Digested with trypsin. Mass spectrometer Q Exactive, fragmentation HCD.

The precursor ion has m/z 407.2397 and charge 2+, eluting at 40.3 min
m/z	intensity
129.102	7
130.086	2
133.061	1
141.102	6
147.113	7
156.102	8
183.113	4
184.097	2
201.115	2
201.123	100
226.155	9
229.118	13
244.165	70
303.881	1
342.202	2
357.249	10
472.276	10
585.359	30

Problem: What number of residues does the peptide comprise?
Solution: A total of 7 residues.

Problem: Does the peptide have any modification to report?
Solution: The answer is no.

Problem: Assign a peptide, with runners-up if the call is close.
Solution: DIIDIPK, probability 0.95

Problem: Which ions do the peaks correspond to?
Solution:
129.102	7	y1-18
130.086	2	y1-17
133.061	1	?
141.102	6	?
147.113	7	y1
156.102	8	?
183.113	4	?
184.097	2	?
201.115	2	?
201.123	100	a2
226.155	9	y2-18
229.118	13	b2
244.165	70	y2
303.881	1	?
342.202	2	b3
357.249	10	y3
472.276	10	y4
585.359	30	y5